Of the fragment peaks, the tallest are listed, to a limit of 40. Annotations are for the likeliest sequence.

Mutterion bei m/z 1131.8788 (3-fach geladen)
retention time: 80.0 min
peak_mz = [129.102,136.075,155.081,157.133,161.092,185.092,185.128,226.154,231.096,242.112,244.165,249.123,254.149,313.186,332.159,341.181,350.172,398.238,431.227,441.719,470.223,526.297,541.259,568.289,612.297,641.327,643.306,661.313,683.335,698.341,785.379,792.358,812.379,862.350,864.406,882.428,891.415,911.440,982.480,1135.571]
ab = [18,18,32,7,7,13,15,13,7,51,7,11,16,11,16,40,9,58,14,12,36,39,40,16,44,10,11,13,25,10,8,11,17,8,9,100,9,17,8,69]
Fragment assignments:
ion	m/z
y2	244.17
y4	398.24
y6	526.30
b8	641.33
y1-H2O	129.10
y2-H2O	226.15
Best match: AAGVEAAAEVAATEIKMEEESGAP(+15.99)GVPS(+27.99)GNGAPGPK, long shot, 35%
Observed mass: 3392.615 Da

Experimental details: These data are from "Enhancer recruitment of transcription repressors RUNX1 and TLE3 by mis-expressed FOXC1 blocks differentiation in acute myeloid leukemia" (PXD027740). Organism of origin: Homo sapiens. Experimental condition: strain: Fujioka; material: cultured cells, crosslinked nuclear lysate; clinical group: acute myeloid leukemia; treatment: FOXC1 antibody pull-down; extract: RIME immunoprecipitate. The digesting enzyme was trypsin. Mass spectrometer: Q Exactive. Fragmentation method: HCD.